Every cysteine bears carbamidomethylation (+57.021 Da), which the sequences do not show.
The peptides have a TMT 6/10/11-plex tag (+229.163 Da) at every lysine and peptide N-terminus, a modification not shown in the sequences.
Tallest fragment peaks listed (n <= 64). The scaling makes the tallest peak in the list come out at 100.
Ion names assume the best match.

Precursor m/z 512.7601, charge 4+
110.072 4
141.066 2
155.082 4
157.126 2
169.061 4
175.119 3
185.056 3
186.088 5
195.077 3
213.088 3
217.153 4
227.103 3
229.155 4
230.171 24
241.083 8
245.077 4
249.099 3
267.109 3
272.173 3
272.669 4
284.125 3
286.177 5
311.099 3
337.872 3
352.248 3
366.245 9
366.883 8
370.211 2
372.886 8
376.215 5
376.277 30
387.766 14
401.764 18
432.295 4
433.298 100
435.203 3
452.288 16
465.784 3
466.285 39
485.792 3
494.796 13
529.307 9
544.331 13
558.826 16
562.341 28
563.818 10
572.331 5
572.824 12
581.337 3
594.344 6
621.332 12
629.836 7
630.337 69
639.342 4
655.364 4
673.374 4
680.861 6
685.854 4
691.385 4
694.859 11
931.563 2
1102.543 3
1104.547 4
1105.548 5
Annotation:
- 376.277: y1+
- 433.298: y2+
- 217.153: y2++
- 562.341: y3+
- 691.385: y4+
- 366.245: b3++
- 401.764: b4++
- 931.563: b5+
- 466.285: b5++
- 494.796: b6++
- 544.331: y3-H2O+
- 272.669: y3-H2O++
- 673.374: y4-H2O+
- 485.792: b6-H2O++
- 529.307: b7-H3PO4++
- 572.824: b8-H3PO4++
- 630.337: b9-H3PO4++
- 694.859: b10-H3PO4++
- 245.077: internal-DE
- 230.171: intact tag
Possible sequences:
1. KGSAEGS[Phospho]SDEEGK [more likely than not, 80%]
2. KGSAEGSS[Phospho]DEEGK [less likely, 20%]
Too few site-determining ions to place the modification firmly.
Protein: Hepatoma-derived growth factor (Hdgf, P51859)
Residues: 126-138
Protein's organism: Mus musculus
Precursor neutral mass: 2047.011 Da

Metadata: Sample: Mus musculus.